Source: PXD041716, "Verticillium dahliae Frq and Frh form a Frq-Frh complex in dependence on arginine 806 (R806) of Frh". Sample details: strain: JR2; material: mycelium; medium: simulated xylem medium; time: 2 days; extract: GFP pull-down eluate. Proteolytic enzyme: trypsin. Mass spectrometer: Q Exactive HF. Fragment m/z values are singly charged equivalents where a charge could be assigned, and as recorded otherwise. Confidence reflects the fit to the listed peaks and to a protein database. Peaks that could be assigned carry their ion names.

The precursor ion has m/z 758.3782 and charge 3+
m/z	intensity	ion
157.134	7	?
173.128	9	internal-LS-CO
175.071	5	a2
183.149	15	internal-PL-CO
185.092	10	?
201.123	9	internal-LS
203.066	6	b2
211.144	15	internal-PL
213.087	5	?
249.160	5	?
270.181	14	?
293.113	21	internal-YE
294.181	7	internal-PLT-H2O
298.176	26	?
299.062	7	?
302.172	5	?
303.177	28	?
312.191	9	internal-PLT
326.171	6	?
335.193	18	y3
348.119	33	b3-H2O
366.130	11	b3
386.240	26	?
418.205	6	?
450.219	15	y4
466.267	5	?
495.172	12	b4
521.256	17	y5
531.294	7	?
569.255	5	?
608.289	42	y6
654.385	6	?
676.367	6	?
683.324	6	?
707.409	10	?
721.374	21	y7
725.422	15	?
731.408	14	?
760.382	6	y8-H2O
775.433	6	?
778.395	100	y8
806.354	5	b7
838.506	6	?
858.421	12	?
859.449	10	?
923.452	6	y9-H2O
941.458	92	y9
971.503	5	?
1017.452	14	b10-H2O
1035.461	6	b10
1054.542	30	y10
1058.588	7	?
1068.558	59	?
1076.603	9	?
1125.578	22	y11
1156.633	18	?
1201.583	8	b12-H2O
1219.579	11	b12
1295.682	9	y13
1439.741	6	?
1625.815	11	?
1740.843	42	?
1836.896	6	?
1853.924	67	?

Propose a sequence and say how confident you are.
1. DSYEPLTATGLAIYGLSADSTK [99%]

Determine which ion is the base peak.
The signal at m/z 778.395 corresponds to y8, namely the last 8 residues (GLSADSTK), charge 1+.